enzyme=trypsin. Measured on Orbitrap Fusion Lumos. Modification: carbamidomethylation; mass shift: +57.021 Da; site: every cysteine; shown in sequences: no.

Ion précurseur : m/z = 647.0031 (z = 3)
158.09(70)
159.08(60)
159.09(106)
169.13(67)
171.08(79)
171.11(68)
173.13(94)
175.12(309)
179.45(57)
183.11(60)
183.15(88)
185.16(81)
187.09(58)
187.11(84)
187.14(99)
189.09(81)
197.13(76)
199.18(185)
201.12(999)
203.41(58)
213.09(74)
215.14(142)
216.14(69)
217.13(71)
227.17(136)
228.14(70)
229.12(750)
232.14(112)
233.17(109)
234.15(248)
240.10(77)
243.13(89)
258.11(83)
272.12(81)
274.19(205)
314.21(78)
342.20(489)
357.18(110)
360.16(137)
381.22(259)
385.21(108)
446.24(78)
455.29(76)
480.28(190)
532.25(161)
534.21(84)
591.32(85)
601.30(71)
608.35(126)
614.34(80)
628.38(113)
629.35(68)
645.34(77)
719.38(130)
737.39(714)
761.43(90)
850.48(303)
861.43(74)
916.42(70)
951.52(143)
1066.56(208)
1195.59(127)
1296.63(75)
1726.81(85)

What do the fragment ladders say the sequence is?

Precursor: m/z 647.0031; charge: 3+; neutral mass: 1937.987 Da.

We read the y series from the C-terminus, starting from water plus a proton (19.018):
y2 234.15: +215.13 = possibly K + S (order not shown)
y3 381.22: +147.07 = F
y4 480.28: +99.06 = V
y5 608.35: +128.07 = Q
y6 737.39: +129.04 = E
y7 850.48: +113.09 = L/I
y8 951.52: +101.04 = T
y9 1066.56: +115.04 = D
y10 1195.59: +129.03 = E
y11 1296.63: +101.04 = T
Taking the last y ion from MH+ leaves 642.36 = an unresolved gap

b series (read from the N-terminus; start 1.007, a proton):
b2 229.12: +228.11 = possibly D + L/I, or E + V, or M + P (order not shown)
b3 342.20: +113.08 = L/I
b4 455.29: +113.09 = L/I

b 455.29 plus y 1296.63 differs from the neutral mass plus two protons by 188.08 = possibly S + T (order not shown)

The steps fix [gap 228.11]LL[gap 188.08]TEDTLEQVF[gap 215.13], where a mass stands for residues that they leave open. Any L could be I.

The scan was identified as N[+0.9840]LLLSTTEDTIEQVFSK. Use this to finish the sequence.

228.11 = N[+0.9840]L (calculated 228.111)
188.08 = ST (calculated 188.080)
215.13 = SK (calculated 215.127)
Its calculated mass is 1937.983 Da, and the precursor gives 1937.987.

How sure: high
Fragment matches: 234.15 y(2) +SK, 381.22 y(3) +F, 480.28 y(4) +V, 608.35 y(5) +Q, 737.39 y(6) +E, 850.48 y(7) +I, 951.52 y(8) +T, 1066.56 y(9) +D, 1195.59 y(10) +E, 1296.63 y(11) +T, 229.12 b(2) +N[+0.9840]L, 342.20 b(3) +L, 455.29 b(4) +L, 216.14 y(2)-H2O, 591.32 y(5)-NH3, 719.38 y(6)-H2O, 201.12 a(2), 314.21 a(3), 171.08 ST-H2O internal, 187.14 TI-CO internal, 189.09 ST internal, 197.13 TI-H2O internal, 199.18 LL-CO internal, 215.14 TI internal, 227.17 LL internal, 228.14 QV internal, 240.10 EQ-H2O internal, 243.13 IE internal, 258.11 EQ internal, 357.18 EQV internal